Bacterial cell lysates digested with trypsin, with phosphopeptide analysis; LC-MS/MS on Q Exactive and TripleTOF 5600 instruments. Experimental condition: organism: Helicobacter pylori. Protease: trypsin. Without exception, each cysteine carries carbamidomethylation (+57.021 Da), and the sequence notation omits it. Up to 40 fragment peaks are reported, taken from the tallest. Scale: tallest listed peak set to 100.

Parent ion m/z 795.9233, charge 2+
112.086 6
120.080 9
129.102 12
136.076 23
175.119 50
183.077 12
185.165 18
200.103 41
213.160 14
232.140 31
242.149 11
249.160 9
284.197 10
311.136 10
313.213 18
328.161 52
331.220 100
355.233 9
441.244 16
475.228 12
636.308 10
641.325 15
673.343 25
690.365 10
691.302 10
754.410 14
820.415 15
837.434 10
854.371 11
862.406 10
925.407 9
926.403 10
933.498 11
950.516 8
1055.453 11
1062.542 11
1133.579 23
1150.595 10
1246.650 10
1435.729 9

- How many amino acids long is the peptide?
  A total of 13 residues.

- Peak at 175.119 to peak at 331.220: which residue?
  gap=156.101; residue=arginine (R); residue mass=156.101

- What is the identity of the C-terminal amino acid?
  R, arginine.

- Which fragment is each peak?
  331.220 (y2); 328.161 (b3); 175.119 (y1); 200.103 (b2); 673.343 (y5-NH3); 1133.579 (y9-NH3); 441.244 (b4); 820.415 (y6-NH3); 641.325 (b6); 754.410 (b7); 183.077 (b2-NH3); 242.149 (internal QI); 933.498 (y7-NH3); 1062.542 (y8-NH3); 690.365 (y5); 837.434 (y6); 1246.650 (y10-NH3); 1150.595 (y9); 311.136 (b3-NH3); 120.080 (imm F); 950.516 (y7); 112.086 (imm R-NH3)

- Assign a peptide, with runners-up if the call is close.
  AQQIAELFPFDRR [firm, 99%]

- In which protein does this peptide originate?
  ATP-dependent nuclease subunit B (B0X56_02590, A0ABD6QY59, Helicobacter pylori), residues 250 to 262; the same sequence is also encoded elsewhere (other genes: 26).